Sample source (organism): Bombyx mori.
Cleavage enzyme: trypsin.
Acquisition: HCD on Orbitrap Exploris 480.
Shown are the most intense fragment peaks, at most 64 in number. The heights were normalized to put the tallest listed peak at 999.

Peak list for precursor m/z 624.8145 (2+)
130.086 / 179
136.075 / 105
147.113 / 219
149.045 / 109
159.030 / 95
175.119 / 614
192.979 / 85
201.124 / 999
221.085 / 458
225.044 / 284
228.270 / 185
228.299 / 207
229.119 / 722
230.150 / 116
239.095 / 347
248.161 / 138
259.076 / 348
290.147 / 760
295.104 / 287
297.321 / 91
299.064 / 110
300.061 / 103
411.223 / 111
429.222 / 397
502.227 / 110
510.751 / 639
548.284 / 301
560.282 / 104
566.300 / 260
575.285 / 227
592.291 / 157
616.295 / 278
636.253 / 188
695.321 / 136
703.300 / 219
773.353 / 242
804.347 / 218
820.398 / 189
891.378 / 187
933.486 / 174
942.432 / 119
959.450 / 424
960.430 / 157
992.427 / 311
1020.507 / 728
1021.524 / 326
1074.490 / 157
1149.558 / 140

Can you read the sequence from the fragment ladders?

Precursor neutral mass is 1247.614 Da (m/z 624.8145, charge state 2+).

The y series goes from the C-terminus, and its starting value is water plus a proton (19.018):
y1 147.113: +128.095 = K
y2 248.161: +101.048 = T
y3 411.223: +163.062 = Y
y4 548.284: +137.061 = H
y(n) 933.486: +385.202 = unidentified residues
y(n) 1020.507: +87.021 = S
y(n) 1149.558: +129.051 = E
Delta (MH+ - last y): 99.06 = V

What the steps support is VES[gap 385.202]HYTK; they leave the rest open.

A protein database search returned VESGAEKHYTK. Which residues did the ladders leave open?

385.202 = GAEK (calculated 385.196)
Total: 1247.615 Da calculated, 1247.614 Da from the precursor.

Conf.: secure
Annotation: 147.113 y1, 248.161 y2, 411.223 y3, 548.284 y4, 933.486 y8, 1020.507 y9, 510.751 y9(2+), 1149.558 y10, 575.285 y10(2+), 229.119 b2, 130.086 y1-NH3, 230.150 y2-H2O, 820.398 b8-H2O, 201.124 a2, 616.295 prec-NH3(2+), 136.075 immonium Y